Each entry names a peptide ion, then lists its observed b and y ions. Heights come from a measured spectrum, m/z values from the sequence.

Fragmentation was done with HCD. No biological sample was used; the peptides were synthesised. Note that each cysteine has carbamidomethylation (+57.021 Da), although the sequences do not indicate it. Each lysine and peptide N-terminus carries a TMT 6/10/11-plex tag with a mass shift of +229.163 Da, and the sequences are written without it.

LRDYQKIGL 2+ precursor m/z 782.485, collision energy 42
- 614.382 ... 100 = b3
- 631.885 ... 96 = b6++
- 905.504 ... 68 = b5
- 343.254 ... 63 = b1
- 499.355 ... 57 = b2
- 950.587 ... 54 = y6
- 659.465 ... 50 = y4
- 716.937 ... 37 = b8++
- 1065.614 ... 30 = y7
- 777.446 ... 22 = b4
- 688.427 ... 20 = b7++
- 787.524 ... 13 = y5

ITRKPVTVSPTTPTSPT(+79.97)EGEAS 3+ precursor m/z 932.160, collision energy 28
- 720.969 ... 100 = b9++
- 870.543 ... 100 = b12++
- 1013.109 ... 91 = b15++
- 820.019 ... 86 = b11++
- 969.593 ... 46 = b14++
- 677.453 ... 38 = b8++
- 177.087 ... 22 = y2
- 479.334 ... 21 = b4++
- 577.395 ... 15 = b6++
- 1245.174 ... 15 = b19++
- 1440.930 ... 15 = b9
- 627.919 ... 14 = b7++
- 770.260 ... 12 = y7
- 1309.696 ... 11 = b20++
- 343.254 ... 8 = b1
- 1055.393 ... 8 = y10
- 106.050 ... 5 = y1
- 857.292 ... 3 = y8
- 1061.635 ... 3 = b16++

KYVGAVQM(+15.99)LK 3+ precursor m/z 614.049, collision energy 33
- 602.876 ... 100 = b7++
- 538.847 ... 95 = b6++
- 376.276 ... 48 = y1
- 425.284 ... 47 = b3++
- 453.794 ... 27 = b4++
- 636.395 ... 24 = y3
- 375.749 ... 22 = b2++
- 676.394 ... 20 = b8++
- 764.454 ... 15 = y4
- 977.618 ... 12 = b5
- 1076.687 ... 10 = b6
- 294.218 ... 9 = b1++
- 382.731 ... 6 = y4++
- 991.581 ... 6 = y7
- 732.936 ... 5 = b9++
- 906.581 ... 5 = b4
- 849.560 ... 4 = b3
- 750.491 ... 3 = b2
- 863.522 ... 3 = y5
- 1204.745 ... 3 = b7
- 245.184 ... 2 = y2++
- 318.701 ... 2 = y3++
- 432.265 ... 2 = y5++
- 934.559 ... 2 = y6

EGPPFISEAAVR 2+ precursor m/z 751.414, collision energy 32
- 359.213 ... 100 = b1
- 1143.616 ... 87 = y11
- 175.119 ... 73 = y1
- 1086.594 ... 71 = y10
- 757.408 ... 41 = b5
- 870.492 ... 33 = b6
- 1228.641 ... 25 = b10
- 989.541 ... 24 = y9
- 1327.710 ... 24 = b11
- 513.287 ... 19 = b3
- 632.336 ... 17 = y6
- 1157.604 ... 16 = b9
- 745.420 ... 11 = y7
- 957.524 ... 11 = b7
- 892.489 ... 7 = y8
- 274.187 ... 4 = y2
- 345.224 ... 4 = y3
- 545.304 ... 4 = y5
- 495.274 ... 3 = y9++
- 572.311 ... 2 = y11++

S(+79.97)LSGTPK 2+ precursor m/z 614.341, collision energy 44
- 473.328 ... 100 = y2
- 376.276 ... 42 = y1
- 631.398 ... 12 = y4
- 316.202 ... 11 = y4++
- 397.169 ... 11 = b1
- 718.430 ... 11 = y5
- 831.514 ... 5 = y6

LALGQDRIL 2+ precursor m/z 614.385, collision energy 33
- 492.295 ... 100 = b7++
- 401.287 ... 75 = y3
- 343.254 ... 56 = b1
- 414.291 ... 38 = b2
- 527.375 ... 38 = b3
- 548.837 ... 25 = b8++
- 827.482 ... 25 = b6
- 885.515 ... 25 = y8
- 245.186 ... 12 = y2
- 584.397 ... 12 = b4
- 701.394 ... 12 = y6
- 712.456 ... 12 = b5
- 814.478 ... 12 = y7

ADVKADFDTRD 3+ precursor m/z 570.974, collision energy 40
- 391.194 ... 100 = y3
- 660.864 ... 53 = b8++
- 529.816 ... 40 = b6++
- 416.234 ... 25 = b2
- 653.289 ... 12 = y5
- 436.784 ... 7 = b4++
- 301.207 ... 5 = b1
- 515.303 ... 5 = b3
- 603.350 ... 5 = b7++
- 648.343 ... 5 = y9++
- 472.302 ... 4 = b5++
- 711.387 ... 4 = b9++
- 134.045 ... 2 = y1
- 290.146 ... 2 = y2
- 839.353 ... 2 = y7
- 598.809 ... 1 = y8++
- 705.857 ... 1 = y10++

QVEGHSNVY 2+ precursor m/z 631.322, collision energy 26
- 540.785 ... 100 = b8++
- 491.251 ... 82 = b7++
- 434.230 ... 15 = b6++
- 780.420 ... 15 = b5
- 390.714 ... 11 = b5++
- 643.361 ... 8 = b4
- 867.452 ... 8 = b6
- 586.340 ... 6 = b3
- 182.081 ... 2 = y1
- 281.150 ... 2 = y2
- 358.229 ... 2 = b1
- 457.297 ... 2 = b2
- 619.283 ... 2 = y5
- 676.305 ... 2 = y6
- 981.495 ... 2 = b7
- 395.193 ... 1 = y3

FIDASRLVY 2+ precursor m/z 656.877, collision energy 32
- 605.350 ... 100 = b3
- 566.340 ... 86 = b8++
- 708.404 ... 83 = y6
- 460.264 ... 70 = b6++
- 377.239 ... 36 = b1
- 516.806 ... 33 = b7++
- 936.515 ... 22 = y8
- 676.387 ... 18 = b4
- 490.323 ... 16 = b2
- 823.431 ... 14 = y7
- 281.150 ... 10 = y2
- 182.081 ... 9 = y1
- 763.419 ... 6 = b5
- 637.367 ... 4 = y5
- 550.335 ... 2 = y4
- 1032.604 ... 1 = b7

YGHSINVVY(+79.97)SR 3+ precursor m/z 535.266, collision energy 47
- 450.255 ... 100 = b2
- 294.161 ... 45 = b3++
- 175.119 ... 24 = y1
- 393.234 ... 21 = b1
- 604.249 ... 21 = y4
- 337.677 ... 20 = b4++
- 505.181 ... 17 = y3
- 587.314 ... 16 = b3
- 817.360 ... 10 = y6
- 703.317 ... 8 = y5
- 674.346 ... 7 = b4
- 262.151 ... 6 = y2